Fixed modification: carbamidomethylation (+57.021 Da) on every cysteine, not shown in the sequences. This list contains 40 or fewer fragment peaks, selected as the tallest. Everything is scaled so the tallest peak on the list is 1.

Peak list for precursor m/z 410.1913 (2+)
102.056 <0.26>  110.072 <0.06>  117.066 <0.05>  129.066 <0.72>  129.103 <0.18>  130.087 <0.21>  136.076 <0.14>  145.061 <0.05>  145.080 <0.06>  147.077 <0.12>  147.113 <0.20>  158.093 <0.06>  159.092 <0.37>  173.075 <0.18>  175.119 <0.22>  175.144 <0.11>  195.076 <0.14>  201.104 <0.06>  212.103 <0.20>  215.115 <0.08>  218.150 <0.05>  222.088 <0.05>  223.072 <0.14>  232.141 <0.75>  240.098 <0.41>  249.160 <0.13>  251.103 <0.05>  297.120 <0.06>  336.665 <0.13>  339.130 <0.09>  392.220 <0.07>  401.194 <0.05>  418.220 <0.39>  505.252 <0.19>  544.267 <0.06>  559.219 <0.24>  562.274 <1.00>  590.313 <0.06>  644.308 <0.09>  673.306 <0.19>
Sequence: EQGSWGR
Chance of being right: 0.99
Elemental formula: C34H50N12O12; Calculated mass: 818.3671 Da; Precursor mass error: +1.1 ppm; Backbone bonds with an ion: 5 of 6; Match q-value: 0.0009; From protein: Galectin-7 (LGALS7, P47929); Organism: Homo sapiens; Neutral mass: 818.368 Da
Peak labels:
102.056 <0.26>[a1]  110.072 <0.06>[none]  117.066 <0.05>[internal-GS-CO]  129.066 <0.72>[none]  129.103 <0.18>[none]  130.087 <0.21>[none]  136.076 <0.14>[none]  145.061 <0.05>[internal-GS]  145.080 <0.06>[none]  147.077 <0.12>[none]  147.113 <0.20>[none]  158.093 <0.06>[y1-NH3]  159.092 <0.37>[immonium W]  173.075 <0.18>[none]  175.119 <0.22>[y1]  175.144 <0.11>[none]  195.076 <0.14>[none]  201.104 <0.06>[none]  212.103 <0.20>[none]  215.115 <0.08>[y2-NH3]  218.150 <0.05>[none]  222.088 <0.05>[none]  223.072 <0.14>[none]  232.141 <0.75>[y2]  240.098 <0.41>[b2-H2O]  249.160 <0.13>[none]  251.103 <0.05>[none]  297.120 <0.06>[b3-H2O]  336.665 <0.13>[y6-H2O^2+]  339.130 <0.09>[none]  392.220 <0.07>[none]  401.194 <0.05>[y3-NH3]  418.220 <0.39>[y3]  505.252 <0.19>[y4]  544.267 <0.06>[y5-H2O]  559.219 <0.24>[none]  562.274 <1.00>[y5]  590.313 <0.06>[none]  644.308 <0.09>[none]  673.306 <0.19>[y6-NH3]

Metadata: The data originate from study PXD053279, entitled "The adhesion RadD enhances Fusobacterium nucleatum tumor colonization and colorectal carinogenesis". The analysed material came from Homo sapiens. Conditions of this sample: strain: HCT116 (prey membrane proteins); material: streptavidin pull-down eluate; genotype: radD deletion F. nucleatum bait; treatment: bait: biotinylated F. nucleatum membrane proteins. The enzyme used for digestion was trypsin. Tandem mass spectra were obtained on Q Exactive HF by means of HCD fragmentation.